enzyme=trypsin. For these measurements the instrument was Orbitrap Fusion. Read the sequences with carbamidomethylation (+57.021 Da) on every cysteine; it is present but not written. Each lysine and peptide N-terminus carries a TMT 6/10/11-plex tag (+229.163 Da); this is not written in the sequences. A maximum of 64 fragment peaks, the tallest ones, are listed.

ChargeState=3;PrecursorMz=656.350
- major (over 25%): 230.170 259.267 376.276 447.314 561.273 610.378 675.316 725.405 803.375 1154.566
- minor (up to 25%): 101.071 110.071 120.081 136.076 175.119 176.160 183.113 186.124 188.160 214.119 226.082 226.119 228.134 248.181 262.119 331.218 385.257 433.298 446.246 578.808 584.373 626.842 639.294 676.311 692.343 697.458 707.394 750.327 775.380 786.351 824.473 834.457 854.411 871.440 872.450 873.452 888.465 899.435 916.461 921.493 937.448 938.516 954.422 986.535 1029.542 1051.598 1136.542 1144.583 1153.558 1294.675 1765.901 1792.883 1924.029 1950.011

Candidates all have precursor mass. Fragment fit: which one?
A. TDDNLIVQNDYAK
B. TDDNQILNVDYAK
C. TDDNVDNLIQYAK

B, which is TDDNQILNVDYAK.

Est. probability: 90%
Peak assignments:
- 803.375: b(5)
- 376.276: y(1)
- 725.405: y(4)
- 447.314: y(2)
- 230.170: intact tag
- 561.273: b(3)
- 675.316: b(4)
- 610.378: y(3)
- 916.461: b(6)
- 775.380: a(5)
- 136.076: imm. Y
- 446.246: b(2)
- 824.473: y(5)
- 938.516: y(6)
- 888.465: a(6)
- 1029.542: b(7)
- 228.134: int LN
- 786.351: b(5)-NH3
- 331.218: b(1)
- 186.124: int NV-CO
- 1051.598: y(7)
- 214.119: int NV
- 101.071: imm. Q
- 921.493: y(6)-NH3
- 899.435: b(6)-NH3
- 707.394: y(4)-H2O